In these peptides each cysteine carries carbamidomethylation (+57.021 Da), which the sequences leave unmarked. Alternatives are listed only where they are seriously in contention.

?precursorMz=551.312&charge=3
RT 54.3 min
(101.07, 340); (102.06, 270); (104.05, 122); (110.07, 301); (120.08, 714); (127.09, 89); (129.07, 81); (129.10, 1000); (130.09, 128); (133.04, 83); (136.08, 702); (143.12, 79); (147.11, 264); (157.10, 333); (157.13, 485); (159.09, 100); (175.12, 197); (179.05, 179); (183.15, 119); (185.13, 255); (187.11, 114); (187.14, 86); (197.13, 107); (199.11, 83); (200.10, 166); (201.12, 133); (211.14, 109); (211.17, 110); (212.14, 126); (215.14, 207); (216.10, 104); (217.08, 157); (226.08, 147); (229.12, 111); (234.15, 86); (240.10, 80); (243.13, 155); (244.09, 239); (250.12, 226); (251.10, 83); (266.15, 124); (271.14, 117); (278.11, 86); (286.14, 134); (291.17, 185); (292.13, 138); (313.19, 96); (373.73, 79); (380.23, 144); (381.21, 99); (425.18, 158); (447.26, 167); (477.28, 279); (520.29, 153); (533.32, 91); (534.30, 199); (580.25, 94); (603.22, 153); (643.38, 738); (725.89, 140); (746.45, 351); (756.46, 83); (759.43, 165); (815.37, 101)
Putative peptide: LAQALFDHIPVGVGSK
Match probability: 0.99
PTMs: none | Formula: C76H122N20O21 | Calculated monoisotopic mass: 1650.9093 Da | Source protein: RNA-splicing ligase RtcB homolog (LOC116307330, A0A6P8J0K6) | Residues: 143-158 | Stretches of unproven order: L1-A2, A4-H8, P10-V11, G12-V13
Peak labels:
(101.07, 340) [immonium Q]; (102.06, 270) [unassigned]; (104.05, 122) [unassigned]; (110.07, 301) [immonium H]; (120.08, 714) [immonium F]; (127.09, 89) [unassigned]; (129.07, 81) [unassigned]; (129.10, 1000) [y1-H2O]; (130.09, 128) [y1-NH3]; (133.04, 83) [unassigned]; (136.08, 702) [unassigned]; (143.12, 79) [unassigned]; (147.11, 264) [y1]; (157.10, 333) [unassigned]; (157.13, 485) [a2]; (159.09, 100) [unassigned]; (175.12, 197) [unassigned]; (179.05, 179) [unassigned]; (183.15, 119) [unassigned]; (185.13, 255) [b2]; (187.11, 114) [y4-NH3^2]; (187.14, 86) [unassigned]; (197.13, 107) [unassigned]; (199.11, 83) [unassigned]; (200.10, 166) [unassigned]; (201.12, 133) [unassigned]; (211.14, 109) [unassigned]; (211.17, 110) [unassigned]; (212.14, 126) [unassigned]; (215.14, 207) [unassigned]; (216.10, 104) [unassigned]; (217.08, 157) [unassigned]; (226.08, 147) [unassigned]; (229.12, 111) [unassigned]; (234.15, 86) [y2]; (240.10, 80) [unassigned]; (243.13, 155) [unassigned]; (244.09, 239) [unassigned]; (250.12, 226) [unassigned]; (251.10, 83) [unassigned]; (266.15, 124) [unassigned]; (271.14, 117) [internal AQA]; (278.11, 86) [unassigned]; (286.14, 134) [unassigned]; (291.17, 185) [y3]; (292.13, 138) [unassigned]; (313.19, 96) [b3]; (373.73, 79) [unassigned]; (380.23, 144) [unassigned]; (381.21, 99) [unassigned]; (425.18, 158) [unassigned]; (447.26, 167) [y5]; (477.28, 279) [unassigned]; (520.29, 153) [unassigned]; (533.32, 91) [unassigned]; (534.30, 199) [unassigned]; (580.25, 94) [unassigned]; (603.22, 153) [unassigned]; (643.38, 738) [y7]; (725.89, 140) [y14-NH3^2]; (746.45, 351) [unassigned]; (756.46, 83) [y8]; (759.43, 165) [unassigned]; (815.37, 101) [unassigned]

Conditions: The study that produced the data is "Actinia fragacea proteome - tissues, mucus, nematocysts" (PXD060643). Source species: Actinia fragacea. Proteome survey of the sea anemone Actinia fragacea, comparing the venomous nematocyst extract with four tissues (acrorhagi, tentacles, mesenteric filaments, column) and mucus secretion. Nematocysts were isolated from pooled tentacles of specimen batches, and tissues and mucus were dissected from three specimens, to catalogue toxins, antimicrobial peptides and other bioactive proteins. The sample: extract: SDT buffer protein extract, trypsin digest. Digestion was done with trypsin. The instrument in this experiment was Q Exactive HF; ions were fragmented by HCD.